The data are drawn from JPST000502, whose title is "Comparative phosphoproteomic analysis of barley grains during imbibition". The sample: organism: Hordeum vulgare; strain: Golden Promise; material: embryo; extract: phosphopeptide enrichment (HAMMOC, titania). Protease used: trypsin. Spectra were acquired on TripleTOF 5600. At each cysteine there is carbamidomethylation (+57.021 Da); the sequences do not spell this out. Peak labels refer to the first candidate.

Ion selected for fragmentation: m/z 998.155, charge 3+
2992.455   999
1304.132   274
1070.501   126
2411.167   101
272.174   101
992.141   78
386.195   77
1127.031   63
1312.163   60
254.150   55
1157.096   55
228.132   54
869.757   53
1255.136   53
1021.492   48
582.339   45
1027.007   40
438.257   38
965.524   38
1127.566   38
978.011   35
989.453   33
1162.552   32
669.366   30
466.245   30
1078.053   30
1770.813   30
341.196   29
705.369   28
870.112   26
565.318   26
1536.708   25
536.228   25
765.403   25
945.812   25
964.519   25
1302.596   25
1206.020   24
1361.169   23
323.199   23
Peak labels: 272.174: y2, 536.228: y4, 1070.501: y19^2+, 1127.031: y20^2+, 1162.552: y21^2+, 2411.167: y22, 1304.132: y24^2+, 582.339: b6, 669.366: b7, 1361.169: b26^2+, 341.196: y3-H3PO4, 438.257: y4-H3PO4, 989.453: y17-H2O^2+, 978.011: y18-H3PO4^2+, 1021.492: y19-H3PO4^2+, 1078.053: y20-H3PO4^2+, 1157.096: y22-H3PO4^2+, 1255.136: y24-H3PO4^2+, 254.150: b3-H2O, 1312.163: b26-H3PO4^2+, 992.141: parent-H2O^3+, 2992.455: parent
Candidate: ASLNPVSALSGSLTDNNSTNFRPIPS[Phospho]PR (confidence 90%)
Calculated mass: 2991.4451 Da
Intensity explained: 79%
Bond coverage: 7 of 27
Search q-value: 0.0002
Precursor neutral mass: 2991.443 Da